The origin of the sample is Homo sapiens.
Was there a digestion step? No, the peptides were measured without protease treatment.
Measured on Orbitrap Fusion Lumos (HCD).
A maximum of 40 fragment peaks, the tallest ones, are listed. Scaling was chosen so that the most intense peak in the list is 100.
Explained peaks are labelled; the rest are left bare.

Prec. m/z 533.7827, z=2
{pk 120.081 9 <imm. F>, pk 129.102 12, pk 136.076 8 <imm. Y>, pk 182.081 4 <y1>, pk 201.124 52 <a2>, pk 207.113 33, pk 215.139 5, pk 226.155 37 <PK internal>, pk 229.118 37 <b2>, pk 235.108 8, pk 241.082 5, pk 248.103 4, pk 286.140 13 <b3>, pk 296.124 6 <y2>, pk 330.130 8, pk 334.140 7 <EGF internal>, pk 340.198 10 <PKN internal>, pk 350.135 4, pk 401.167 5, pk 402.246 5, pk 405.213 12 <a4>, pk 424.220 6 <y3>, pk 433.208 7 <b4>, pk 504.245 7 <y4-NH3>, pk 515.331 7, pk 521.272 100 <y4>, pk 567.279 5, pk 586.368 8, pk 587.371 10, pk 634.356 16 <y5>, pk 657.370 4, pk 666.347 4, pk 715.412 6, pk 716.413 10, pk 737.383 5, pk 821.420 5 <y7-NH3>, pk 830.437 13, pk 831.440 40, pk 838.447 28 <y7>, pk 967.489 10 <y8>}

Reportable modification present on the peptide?
Modifications to report: none.

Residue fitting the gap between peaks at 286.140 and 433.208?
Taking the difference yields 147.068, in agreement with phenylalanine (F), residue mass 147.068.

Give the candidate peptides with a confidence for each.
1. VEGFIPKNY: confident

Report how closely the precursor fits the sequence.
Error in ppm: +1.3 (calculated m/z 533.7820).

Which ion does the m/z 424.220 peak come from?
That peak, m/z 424.220, is y3: the last 3 residues (KNY), charge 1+.

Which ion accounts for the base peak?
m/z 521.272 = y4; the last 4 residues (PKNY), charge 1+.

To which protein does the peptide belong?
GRB2-related adapter protein-like (GRAPL, Q8TC17), residues 44 to 52; the same sequence is also encoded elsewhere (other genes: 1).